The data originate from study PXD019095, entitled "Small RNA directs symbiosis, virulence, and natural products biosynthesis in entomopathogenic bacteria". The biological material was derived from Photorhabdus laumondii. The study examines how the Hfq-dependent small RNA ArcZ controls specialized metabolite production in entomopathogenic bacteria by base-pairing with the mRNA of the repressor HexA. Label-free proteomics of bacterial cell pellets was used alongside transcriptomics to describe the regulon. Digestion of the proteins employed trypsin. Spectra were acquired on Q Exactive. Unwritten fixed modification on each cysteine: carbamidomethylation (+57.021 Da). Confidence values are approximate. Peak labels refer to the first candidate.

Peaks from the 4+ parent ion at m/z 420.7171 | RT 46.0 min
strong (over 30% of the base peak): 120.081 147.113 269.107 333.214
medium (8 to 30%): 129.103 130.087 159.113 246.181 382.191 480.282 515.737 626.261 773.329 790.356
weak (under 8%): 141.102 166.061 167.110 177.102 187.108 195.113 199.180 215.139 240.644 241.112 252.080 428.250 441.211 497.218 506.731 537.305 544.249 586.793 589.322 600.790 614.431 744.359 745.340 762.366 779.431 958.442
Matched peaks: y1 +K (147.113), y2 +V (246.181), y3 +S (333.214), y3^2 (167.110), y4 +F (480.282), y4^2 (240.644), y5 +G (537.305), y7 +EL (779.431), b2 +MH (269.107), b3 +I (382.191), b4 +D (497.218), b5 +E (626.261), b6 +F (773.329), b8^2 +KE (515.737), b10^2 +LG (600.790), y1-18 (129.103), y1-17 (130.087), b8-18^2 (506.731), a2 (241.112), a6 (745.340), internal-SV-28 (159.113), internal-SV (187.108), internal-KELG (428.250), imm F (120.081)
Sequence: MHIDEFKELGFSVK (99%)
Monoisotopic mass: 1678.8389 Da; Precursor mass error: +0.2 ppm; Share of listed intensity explained: 86%; Backbone bonds with an ion: 12 of 13; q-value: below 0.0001; Source protein: DUF469 family protein (GPY51_13920, A0A6L9JTM4); Neutral mass: 1678.839 Da